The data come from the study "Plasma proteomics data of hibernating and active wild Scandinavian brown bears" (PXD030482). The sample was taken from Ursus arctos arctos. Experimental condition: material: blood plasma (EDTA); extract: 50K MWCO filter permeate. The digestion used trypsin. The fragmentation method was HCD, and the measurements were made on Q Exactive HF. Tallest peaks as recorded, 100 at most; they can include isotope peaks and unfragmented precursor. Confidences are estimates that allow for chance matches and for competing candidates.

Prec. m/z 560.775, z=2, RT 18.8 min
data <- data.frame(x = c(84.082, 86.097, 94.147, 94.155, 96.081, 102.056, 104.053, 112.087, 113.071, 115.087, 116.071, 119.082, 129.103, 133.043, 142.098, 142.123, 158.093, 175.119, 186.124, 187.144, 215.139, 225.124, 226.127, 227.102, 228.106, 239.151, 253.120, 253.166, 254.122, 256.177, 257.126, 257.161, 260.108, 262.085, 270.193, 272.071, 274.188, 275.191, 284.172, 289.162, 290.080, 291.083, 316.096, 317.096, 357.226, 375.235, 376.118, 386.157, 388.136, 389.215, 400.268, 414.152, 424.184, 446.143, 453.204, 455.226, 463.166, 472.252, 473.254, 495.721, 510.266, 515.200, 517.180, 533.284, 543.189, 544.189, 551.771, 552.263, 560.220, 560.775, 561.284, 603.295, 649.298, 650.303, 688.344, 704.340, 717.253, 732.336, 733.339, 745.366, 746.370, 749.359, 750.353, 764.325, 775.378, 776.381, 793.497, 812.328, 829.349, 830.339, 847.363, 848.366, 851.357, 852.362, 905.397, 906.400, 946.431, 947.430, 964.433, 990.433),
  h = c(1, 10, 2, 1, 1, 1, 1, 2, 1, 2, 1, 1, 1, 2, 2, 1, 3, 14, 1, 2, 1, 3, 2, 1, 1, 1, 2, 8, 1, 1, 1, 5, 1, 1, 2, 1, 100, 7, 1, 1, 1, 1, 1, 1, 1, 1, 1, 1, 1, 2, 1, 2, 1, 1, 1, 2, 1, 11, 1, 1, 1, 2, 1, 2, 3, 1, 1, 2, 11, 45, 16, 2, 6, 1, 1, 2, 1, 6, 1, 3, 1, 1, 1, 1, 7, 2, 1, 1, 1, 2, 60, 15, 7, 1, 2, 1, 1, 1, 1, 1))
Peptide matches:
* LRSDMEDVR (99%)
Mods: none | Chemical formula: C44H77N15O17S | Intensity explained: 75% | Bond coverage: 7 of 8 | Precursor neutral mass: 1119.535 Da
Labelled peaks: 86.097 is Imm-L/I | 102.056 is Imm-E | 104.053 is Imm-M | 112.087 is Imm-R-NH3 | 158.093 is y1-NH3 | 175.119 is y1 | 253.166 is b2-NH3 | 256.177 is y2-H2O | 257.161 is y2-NH3 | 270.193 is b2 | 274.188 is y2 | 275.191 is y2 13C | 357.226 is b3 | 376.118 is DME internal | 389.215 is y3 | 424.184 is b7++ | 455.226 is b4-NH3 | 472.252 is b4 | 473.254 is b4 13C | 495.721 is y8-NH3++ | 551.771 is p-H2O++ | 552.263 is p-NH3++ | 560.775 is p++ | 603.295 is b5 | 649.298 is y5 | 650.303 is y5 13C | 704.340 is a6 | 732.336 is b6 | 733.339 is b6 13C | 764.325 is y6 | 829.349 is b7-H2O | 830.339 is b7-NH3 | 847.363 is b7 | 848.366 is b7 13C | 851.357 is y7 | 852.362 is y7 13C | 946.431 is b8 | 947.430 is b8 13C | 990.433 is y8-NH3